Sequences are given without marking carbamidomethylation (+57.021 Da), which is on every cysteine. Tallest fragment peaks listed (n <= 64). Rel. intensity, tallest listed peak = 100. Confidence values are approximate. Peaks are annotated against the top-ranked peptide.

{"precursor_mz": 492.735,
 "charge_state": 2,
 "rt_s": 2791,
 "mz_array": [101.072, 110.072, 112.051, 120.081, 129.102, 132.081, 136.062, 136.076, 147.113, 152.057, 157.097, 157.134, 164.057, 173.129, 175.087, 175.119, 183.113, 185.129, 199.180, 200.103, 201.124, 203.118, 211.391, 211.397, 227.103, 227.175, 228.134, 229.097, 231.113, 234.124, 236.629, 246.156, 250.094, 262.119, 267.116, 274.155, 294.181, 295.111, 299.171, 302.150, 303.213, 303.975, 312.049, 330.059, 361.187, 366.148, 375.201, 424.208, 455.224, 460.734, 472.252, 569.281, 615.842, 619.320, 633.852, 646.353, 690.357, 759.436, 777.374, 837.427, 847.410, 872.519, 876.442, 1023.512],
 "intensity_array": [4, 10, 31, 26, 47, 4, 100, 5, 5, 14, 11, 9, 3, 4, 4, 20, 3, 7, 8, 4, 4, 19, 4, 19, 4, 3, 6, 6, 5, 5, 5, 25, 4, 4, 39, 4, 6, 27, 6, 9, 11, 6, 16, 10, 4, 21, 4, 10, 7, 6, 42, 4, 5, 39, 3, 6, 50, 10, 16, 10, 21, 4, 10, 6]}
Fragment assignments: y6 (690.36), y4 (472.25), a2 (267.12), y5 (619.32), b2 (295.11), immonium F (120.08), y2 (246.16), b3 (366.15), y1 (175.12), y7 (837.43), b3-CH4SO (302.15), y4-NH3 (455.22), parent-CH4SO++ (460.73), b2-CH4SO (231.11), y4++ (236.63), y3 (375.20)
Candidate: M[+15.9949]FAFPEAR
ID confidence: 99%
Other contenders: none in contention
Modifications: oxidation on M1
Formula: C45H65N11O12S
Monoisotopic mass: 983.4535 Da
Measured neutral mass: 983.455 Da
Looks chimeric with: GVAINFVTEEDKR [z=3] - b2 (157.10), b3 (228.13), y2 (303.21), y6 (777.37), y7 (876.44), y8 (1023.51)

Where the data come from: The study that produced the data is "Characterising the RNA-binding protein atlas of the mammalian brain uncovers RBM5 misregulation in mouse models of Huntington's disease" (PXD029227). Organism of origin: Mus musculus. Sample conditions: material: brain hemisphere dissociated cells; genotype: wild type (R6/2 littermate); treatment: not cross-linked; extract: oligo(dT) pull-down of RNA-bound peptides; method: Q Exactive HF, C18 nanoLC, DDA. Protein digestion was performed with trypsin. Spectra were acquired by HCD fragmentation.